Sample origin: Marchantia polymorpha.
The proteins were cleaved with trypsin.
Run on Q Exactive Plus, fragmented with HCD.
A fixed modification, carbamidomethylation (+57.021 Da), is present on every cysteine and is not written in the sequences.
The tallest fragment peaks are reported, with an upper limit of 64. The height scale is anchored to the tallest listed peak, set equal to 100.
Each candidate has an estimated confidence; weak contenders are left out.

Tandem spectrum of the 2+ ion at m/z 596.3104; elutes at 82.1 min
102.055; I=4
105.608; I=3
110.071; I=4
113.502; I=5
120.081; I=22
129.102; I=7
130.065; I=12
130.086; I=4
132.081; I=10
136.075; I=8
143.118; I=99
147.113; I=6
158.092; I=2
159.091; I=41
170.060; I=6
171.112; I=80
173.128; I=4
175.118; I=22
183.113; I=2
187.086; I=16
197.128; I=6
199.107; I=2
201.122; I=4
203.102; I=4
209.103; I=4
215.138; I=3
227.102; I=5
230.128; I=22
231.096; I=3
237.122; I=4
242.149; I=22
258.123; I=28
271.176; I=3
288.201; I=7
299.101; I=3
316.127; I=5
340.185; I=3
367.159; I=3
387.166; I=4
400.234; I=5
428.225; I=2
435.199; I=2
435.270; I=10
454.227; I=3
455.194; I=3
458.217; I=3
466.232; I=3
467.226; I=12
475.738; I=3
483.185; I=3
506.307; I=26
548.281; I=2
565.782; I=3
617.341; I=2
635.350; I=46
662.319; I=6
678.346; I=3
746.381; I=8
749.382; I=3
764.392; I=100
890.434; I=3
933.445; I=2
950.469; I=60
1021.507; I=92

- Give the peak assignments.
  102.055 is imm(E), 120.081 is imm(F), 143.118 is a2, 158.092 is y1-17, 159.091 is imm(W), 171.112 is b2, 175.118 is y1, 230.128 is int AW-28, 242.149 is b3, 258.123 is int AW, 271.176 is y2-17, 288.201 is y2, 316.127 is int WE, 387.166 is int AWE, 400.234 is a4, 428.225 is b4, 435.270 is y3, 467.226 is y7-17^2, 475.738 is y7^2, 506.307 is y4, 617.341 is y5-18, 635.350 is y5, 746.381 is y6-18, 764.392 is y6, 933.445 is y7-17, 950.469 is y7, 1021.507 is y8

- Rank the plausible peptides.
  AVAWEEAFIR (confidence 99%)

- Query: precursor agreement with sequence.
  m/z (calc) = 596.3115; error = -1.8 ppm.